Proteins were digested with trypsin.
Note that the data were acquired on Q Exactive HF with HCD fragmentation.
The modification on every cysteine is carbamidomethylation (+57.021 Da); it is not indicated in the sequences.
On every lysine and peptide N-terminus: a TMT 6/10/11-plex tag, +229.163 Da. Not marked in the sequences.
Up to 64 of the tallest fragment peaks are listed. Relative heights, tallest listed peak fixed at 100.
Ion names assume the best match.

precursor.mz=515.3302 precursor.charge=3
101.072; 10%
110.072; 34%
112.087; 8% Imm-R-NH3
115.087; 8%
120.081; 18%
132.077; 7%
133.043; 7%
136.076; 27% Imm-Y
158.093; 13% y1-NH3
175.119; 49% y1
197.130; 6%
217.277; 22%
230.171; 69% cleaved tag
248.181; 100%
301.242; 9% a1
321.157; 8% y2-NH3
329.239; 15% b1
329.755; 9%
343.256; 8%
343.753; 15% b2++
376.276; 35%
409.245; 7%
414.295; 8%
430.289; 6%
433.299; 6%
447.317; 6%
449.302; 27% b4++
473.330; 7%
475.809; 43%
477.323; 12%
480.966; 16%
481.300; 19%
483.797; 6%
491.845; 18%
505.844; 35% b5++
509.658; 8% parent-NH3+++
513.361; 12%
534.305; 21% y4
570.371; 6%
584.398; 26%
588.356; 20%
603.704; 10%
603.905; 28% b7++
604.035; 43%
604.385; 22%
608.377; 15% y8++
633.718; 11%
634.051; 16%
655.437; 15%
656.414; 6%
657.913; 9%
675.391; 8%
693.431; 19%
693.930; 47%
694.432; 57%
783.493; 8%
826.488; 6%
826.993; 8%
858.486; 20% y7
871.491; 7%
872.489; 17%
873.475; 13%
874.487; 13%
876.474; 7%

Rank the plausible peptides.
VKPNIPVYR - high, 99%

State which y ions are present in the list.
y1, y4, y7 and y8.